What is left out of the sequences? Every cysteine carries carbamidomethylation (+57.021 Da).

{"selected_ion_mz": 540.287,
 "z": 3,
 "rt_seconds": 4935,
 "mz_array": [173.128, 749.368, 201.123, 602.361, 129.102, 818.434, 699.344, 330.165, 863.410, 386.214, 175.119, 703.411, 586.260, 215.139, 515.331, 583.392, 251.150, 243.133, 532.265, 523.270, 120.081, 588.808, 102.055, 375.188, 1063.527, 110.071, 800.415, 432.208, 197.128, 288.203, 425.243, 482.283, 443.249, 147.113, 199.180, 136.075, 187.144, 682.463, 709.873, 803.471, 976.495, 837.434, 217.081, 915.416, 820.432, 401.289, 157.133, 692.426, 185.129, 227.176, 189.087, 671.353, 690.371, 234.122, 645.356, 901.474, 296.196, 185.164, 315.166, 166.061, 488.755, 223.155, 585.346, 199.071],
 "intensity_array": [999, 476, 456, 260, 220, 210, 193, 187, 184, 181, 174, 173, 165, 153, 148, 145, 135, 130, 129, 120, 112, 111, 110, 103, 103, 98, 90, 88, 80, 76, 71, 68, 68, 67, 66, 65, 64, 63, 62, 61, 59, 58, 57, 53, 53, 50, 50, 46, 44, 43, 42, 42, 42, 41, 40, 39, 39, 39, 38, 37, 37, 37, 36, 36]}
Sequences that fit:
- SIELLSLNPEHPNR: 0.50
- SIELISLNPEHPNR: 0.50
Measured neutral mass: 1617.839 Da
Marked peaks, taking the likeliest candidate: 173.128 is a2; 749.368 is y6; 201.123 is b2; 330.165 is b3; 863.410 is y7; 386.214 is y3; 175.119 is y1; 215.139 is int(IE-CO); 243.133 is int(IE); 532.265 is y9++; 523.270 is y4; 588.808 is y10++; 102.055 is imm(E); 375.188 is y6++; 1063.527 is y9; 110.071 is imm(H); 432.208 is y7++; 425.243 is b4-H2O; 443.249 is b4; 199.180 is int(LL-CO); 709.873 is y12++; 976.495 is y8; 227.176 is int(LL); 645.356 is y11++; 315.166 is int(SLN); 488.755 is y8++
Probably mixed in: LHYGDLTDTSNLIR, 3+, precursor 539.95. Ions: 251.150 is b2; 288.203 is y2; 401.289 is y3; 515.331 is y4; 586.260 is b5; 602.361 is y5; 699.344 is b6; 703.411 is y6; 818.434 is y7; 915.416 is b8

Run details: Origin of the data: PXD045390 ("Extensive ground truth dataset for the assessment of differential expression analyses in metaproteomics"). The sample was digested using trypsin. Instrument used: Orbitrap Exploris 480. Fragmentation used: HCD.